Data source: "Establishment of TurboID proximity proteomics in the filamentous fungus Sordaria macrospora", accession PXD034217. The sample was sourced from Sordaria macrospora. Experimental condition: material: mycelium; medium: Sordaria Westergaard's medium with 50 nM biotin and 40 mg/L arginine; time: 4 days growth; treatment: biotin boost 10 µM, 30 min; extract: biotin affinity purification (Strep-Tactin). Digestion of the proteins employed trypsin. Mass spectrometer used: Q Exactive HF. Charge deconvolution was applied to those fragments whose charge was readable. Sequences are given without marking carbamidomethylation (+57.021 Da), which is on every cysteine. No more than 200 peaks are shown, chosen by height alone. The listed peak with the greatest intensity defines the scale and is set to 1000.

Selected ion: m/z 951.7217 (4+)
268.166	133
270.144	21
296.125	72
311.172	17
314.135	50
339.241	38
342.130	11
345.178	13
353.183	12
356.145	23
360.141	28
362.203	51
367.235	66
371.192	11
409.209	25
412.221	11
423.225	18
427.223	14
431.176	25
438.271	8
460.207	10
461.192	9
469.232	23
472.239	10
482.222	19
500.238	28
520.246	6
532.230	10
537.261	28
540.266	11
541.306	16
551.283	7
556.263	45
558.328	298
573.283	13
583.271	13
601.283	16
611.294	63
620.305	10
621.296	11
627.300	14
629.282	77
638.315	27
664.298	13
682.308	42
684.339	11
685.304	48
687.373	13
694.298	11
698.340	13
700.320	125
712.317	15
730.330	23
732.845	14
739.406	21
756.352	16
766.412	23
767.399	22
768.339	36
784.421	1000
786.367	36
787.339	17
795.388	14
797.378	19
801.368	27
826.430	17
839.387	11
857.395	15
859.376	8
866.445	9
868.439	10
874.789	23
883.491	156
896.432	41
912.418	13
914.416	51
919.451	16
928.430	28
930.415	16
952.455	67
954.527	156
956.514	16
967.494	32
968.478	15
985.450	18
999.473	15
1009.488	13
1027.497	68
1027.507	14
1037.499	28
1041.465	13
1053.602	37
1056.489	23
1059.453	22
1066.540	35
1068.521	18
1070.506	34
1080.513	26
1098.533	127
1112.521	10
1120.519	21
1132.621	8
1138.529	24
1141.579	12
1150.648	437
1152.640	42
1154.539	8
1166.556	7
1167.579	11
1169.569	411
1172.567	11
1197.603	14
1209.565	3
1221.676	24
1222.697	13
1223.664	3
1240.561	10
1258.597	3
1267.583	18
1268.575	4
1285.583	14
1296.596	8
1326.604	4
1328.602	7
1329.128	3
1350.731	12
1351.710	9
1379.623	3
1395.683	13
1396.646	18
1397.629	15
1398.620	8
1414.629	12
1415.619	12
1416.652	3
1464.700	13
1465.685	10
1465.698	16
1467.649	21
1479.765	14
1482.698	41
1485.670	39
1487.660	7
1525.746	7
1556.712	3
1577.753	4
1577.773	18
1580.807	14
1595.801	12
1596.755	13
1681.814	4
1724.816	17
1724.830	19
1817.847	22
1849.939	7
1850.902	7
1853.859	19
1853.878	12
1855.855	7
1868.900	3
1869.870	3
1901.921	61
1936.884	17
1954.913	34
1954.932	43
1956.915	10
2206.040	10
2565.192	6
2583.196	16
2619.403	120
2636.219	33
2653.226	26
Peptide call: VDESKPEEIAAPESIEETPATTEEAPVAVPEPVNTK
Probability correct: 0.99
PTMs: none
Elemental formula: C164H263N39O64
Error: +1.4 ppm
Organism: Sordaria macrospora
Measured neutral mass: 3802.858 Da
Peak labels: 268.17 (int(APV)), 270.14 (int(TPA)), 296.13 (int(PES-H2O)), 311.17 (int(PVN)), 314.14 (int(PES)), 342.13 (int(EET-H2O)), 345.18 (y3-NH3), 356.15 (int(PEE)), 360.14 (int(EET)), 362.20 (y3), 367.24 (int(PVAV)), 371.19 (int(TPAT)), 412.22 (int(PVNT)), 423.23 (int(VPEP)), 431.18 (b4), 460.21 (int(DESK)), 469.23 (int(PEEI)), 500.24 (int(PATTE)), 540.27 (int(PEEIA)), 541.31 (y5-NH3), 556.26 (int(PESIE)), 558.33 (y5), 629.28 (int(PATTEE)), 638.32 (b6-H2O), 685.30 (int(PESIEE)), 687.37 (y6), 698.34 (b13++), 732.85 (b14-H2O++), 766.41 (y7-H2O), 767.40 (y7-NH3), 768.34 (b7-NH3), 784.42 (y7), 868.44 (y17-NH3++), 883.49 (y8), 914.42 (b8), 954.53 (y9), 967.49 (y19-NH3++), 1009.49 (b9-H2O), 1027.50 (b9), 1053.60 (y10), 1080.51 (b10-H2O), 1098.53 (b10), 1112.52 (b21++), 1132.62 (y11-H2O), 1141.58 (a11), 1150.65 (y11), 1154.54 (b22-NH3++), 1169.57 (b11), 1221.68 (y12), 1350.73 (y13), 1395.68 (b13), 1416.65 (b27-H2O++), 1464.70 (b14-H2O), 1465.69 (b14-NH3), 1465.70 (b14-H2O iso1), 1479.77 (y14), 1482.70 (b14), 1577.77 (b15-H2O), 1580.81 (y15), 1595.80 (b15), 1724.82 (b16), 1849.94 (y18), 1853.86 (b17), 1936.88 (b18-H2O), 1954.91 (b18), 2206.04 (b21-H2O), 2565.19 (b24-H2O), 2583.20 (b24), 2636.22 (b25-H2O)